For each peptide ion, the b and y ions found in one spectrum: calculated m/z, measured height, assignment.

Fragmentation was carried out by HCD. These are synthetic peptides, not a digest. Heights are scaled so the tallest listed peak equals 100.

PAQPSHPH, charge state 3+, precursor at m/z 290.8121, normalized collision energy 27
156.0768 47 y1
169.0972 13 b2
195.5979 4 y3++
253.1295 100 y2
287.6403 28 y5++
297.1557 42 b3
390.1884 7 y3
394.2085 2 b4
477.2205 11 y4
481.2405 3 b5
574.2732 65 y5

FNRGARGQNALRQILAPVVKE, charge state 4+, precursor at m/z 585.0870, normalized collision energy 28
148.0604 4 y1
276.1554 16 y2
375.2238 3 y3
447.9131 1 b12+++
565.9886 2 b15+++
571.3450 1 y5
589.6677 13 b16+++
622.0186 4 b17+++
655.0414 53 b18+++
688.0642 100 b19+++
730.7574 5 y20+++
982.0585 3 b18++

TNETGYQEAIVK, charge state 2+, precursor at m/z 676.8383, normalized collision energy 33
147.1128 42 y1
216.0979 100 b2
246.1812 27 y2
345.1405 33 b3
359.2653 16 y3
430.3024 27 y4
446.1881 4 b4
559.3450 18 y5
687.4036 29 y6
850.4669 21 y7
907.4883 74 y8
1008.5360 75 y9
1137.5786 38 y10

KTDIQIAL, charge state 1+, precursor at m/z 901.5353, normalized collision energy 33
230.1499 18 b2
345.1768 69 b3
458.2609 49 b4
586.3195 72 b5
699.4036 100 b6
770.4407 50 b7

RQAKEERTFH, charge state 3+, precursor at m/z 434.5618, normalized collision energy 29
156.0768 100 y1
280.6506 3 y4++
285.1670 5 b2
303.1452 4 y2
307.1745 4 b5++
345.1719 42 y5++
356.2041 9 b3
409.6932 5 y6++
449.7463 6 b7++
473.7407 3 y7++
484.2990 9 b4
500.2701 12 b8++
509.2592 6 y8++
573.8044 53 b9++
613.3416 17 b5
689.3365 5 y5
818.3792 8 y6

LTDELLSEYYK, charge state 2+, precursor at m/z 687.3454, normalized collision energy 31
147.1128 21 y1
215.1390 44 b2
310.1761 27 y2
330.1660 21 b3
459.2086 31 b4
473.2395 32 y3
572.2926 11 b5
602.2820 18 y4
689.3141 84 y5
802.3981 90 y6
915.4822 53 y7
1044.5248 29 y8
1159.5518 100 y9
1227.5780 2 b10
1260.5994 43 y10

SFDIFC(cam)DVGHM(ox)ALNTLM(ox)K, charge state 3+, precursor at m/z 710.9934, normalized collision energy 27
147.1128 4 y1
235.1077 29 b2
294.1482 7 y2
350.1347 61 b3
407.2323 3 y3
463.2187 6 b4
508.2799 3 y4
545.7728 3 y9++
574.2836 7 y10++
610.2871 1 b5
622.3229 4 y5
623.8177 8 y11++
681.3312 9 y12++
735.4069 4 y6
761.3466 35 y13++
806.4440 4 y7
834.8807 100 y14++
891.4228 29 y15++
948.9363 97 y16++
953.4794 4 y8
1147.5598 6 y10
1246.6283 1 y11